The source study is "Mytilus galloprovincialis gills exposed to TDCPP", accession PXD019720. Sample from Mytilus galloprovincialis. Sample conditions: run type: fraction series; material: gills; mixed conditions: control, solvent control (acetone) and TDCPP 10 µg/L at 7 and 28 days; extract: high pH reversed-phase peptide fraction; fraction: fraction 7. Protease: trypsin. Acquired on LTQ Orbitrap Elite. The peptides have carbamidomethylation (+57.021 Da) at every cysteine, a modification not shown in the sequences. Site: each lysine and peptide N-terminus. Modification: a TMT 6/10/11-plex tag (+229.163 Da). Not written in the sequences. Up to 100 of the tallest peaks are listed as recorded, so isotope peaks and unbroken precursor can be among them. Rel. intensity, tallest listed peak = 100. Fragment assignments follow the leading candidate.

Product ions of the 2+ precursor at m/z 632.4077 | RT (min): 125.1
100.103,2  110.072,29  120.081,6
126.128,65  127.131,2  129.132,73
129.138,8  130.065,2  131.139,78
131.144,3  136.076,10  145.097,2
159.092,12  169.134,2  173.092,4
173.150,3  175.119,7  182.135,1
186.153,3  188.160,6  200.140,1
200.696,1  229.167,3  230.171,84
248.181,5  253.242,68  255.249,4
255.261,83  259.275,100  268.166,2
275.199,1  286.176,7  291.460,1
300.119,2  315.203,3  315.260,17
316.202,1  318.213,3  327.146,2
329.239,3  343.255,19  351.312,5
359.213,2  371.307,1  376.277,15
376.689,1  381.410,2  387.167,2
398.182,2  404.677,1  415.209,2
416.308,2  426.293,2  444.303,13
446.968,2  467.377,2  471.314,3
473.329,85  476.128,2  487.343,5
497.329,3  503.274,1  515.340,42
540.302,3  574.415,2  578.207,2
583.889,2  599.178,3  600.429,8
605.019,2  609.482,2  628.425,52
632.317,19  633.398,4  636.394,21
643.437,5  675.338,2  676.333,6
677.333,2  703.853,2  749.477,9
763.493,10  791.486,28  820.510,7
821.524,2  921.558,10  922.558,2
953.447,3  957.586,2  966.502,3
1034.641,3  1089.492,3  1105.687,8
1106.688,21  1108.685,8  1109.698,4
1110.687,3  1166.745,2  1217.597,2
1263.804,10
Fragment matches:
mz,ion
126.13,tag reporter
127.13,tag reporter
129.13,tag reporter
129.14,tag reporter
131.14,tag reporter
131.14,tag reporter
136.08,imm(Y)
230.17,intact tag
268.17,internal TAL-H2O
286.18,internal TAL
315.26,a1
343.26,b1
376.28,y1
416.31,a2
426.29,b2-H2O
444.30,b2
473.33,y2
487.34,a3
497.33,b3-H2O
515.34,b3
600.43,a4
628.43,b4
636.39,y3
749.48,y4
763.49,a5
791.49,b5
820.51,y5
921.56,y6
922.56,y6 isotope
1263.80,parent
ID: LTALYPK (almost certain)
PTMs: only the fixed ones | Theoretical neutral mass: 1262.8004 Da | Precursor error: +0.4 ppm | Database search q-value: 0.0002 | Species: Mytilus galloprovincialis | Observed mass: 1262.801 Da